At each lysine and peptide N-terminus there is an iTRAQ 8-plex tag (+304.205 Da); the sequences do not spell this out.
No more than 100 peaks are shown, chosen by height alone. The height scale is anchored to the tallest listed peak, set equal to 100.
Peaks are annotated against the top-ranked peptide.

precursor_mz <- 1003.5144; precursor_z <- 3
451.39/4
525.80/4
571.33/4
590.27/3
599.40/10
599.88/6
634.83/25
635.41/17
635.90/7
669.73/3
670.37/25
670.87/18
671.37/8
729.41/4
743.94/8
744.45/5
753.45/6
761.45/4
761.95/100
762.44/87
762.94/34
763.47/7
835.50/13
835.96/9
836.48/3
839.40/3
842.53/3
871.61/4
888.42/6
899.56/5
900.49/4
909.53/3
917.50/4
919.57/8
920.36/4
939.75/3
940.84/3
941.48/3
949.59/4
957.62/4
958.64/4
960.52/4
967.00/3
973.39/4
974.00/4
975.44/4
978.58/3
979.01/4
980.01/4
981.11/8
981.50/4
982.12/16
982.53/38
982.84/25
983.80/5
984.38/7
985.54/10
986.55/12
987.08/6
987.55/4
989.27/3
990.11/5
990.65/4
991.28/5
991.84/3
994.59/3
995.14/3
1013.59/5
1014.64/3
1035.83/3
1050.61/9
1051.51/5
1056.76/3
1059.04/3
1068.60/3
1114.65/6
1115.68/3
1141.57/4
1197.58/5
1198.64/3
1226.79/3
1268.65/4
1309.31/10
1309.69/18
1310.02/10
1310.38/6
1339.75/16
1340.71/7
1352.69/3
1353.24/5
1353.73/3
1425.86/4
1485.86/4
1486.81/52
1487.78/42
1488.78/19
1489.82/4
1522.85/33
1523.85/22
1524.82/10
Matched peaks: 451.39 [y1 +K] | 729.41 [y3 +DY] | 842.53 [y4 +L] | 1013.59 [y6 +GN] | 1114.65 [y7 +T] | 1425.86 [y10 +PDV] | 1522.85 [y11 +P] | 761.95 [y11^2+] | 835.50 [y12^2+ +F] | 919.57 [b5] | 1050.61 [b6 +M] | 1197.58 [b7 +F] | 599.40 [b7^2+] | 1268.65 [b8 +A] | 634.83 [b8^2+] | 1339.75 [b9 +A] | 670.37 [b9^2+] | 1486.81 [b10 +F] | 1014.64 [y6 isotope] | 1051.51 [b6 isotope] | 1115.68 [y7 isotope] | 1198.64 [b7 isotope] | 1340.71 [b9 isotope] | 1487.78 [b10 isotope] | 1523.85 [y11 isotope]
Suggested sequence: EEIDQMFAAFPPDVTGNLDYK
Certainty: firm, 99%
Modifications: only the fixed ones
Molecular formula: C122[13C]14H206N30[15N]2O42S
Calculated monoisotopic mass: 3007.5098 Da
Error: +3.8 ppm
Intensity explained: 41%
Backbone bonds with an ion: 12 of 20
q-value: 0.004
Observed mass: 3007.521 Da
Order not fixed by the main ion series: E1-Q5, P12-V14, G16-N17, D19-Y20

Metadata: Taxonomy: Rattus norvegicus. The sample: strain: Sprague Dawley; material: primary neonatal cardiomyocytes; treatment: anti-Flag immunoprecipitation; medium: DMEM/F12 with 10% fetal bovine serum; mixed conditions: 3 Flag-MEF2A transfected and 3 non-transfected control IPs. The protein sample was treated with trypsin for digestion. Measured on Orbitrap Fusion (CID). The fragment scans are low resolution (about ±0.5 m/z).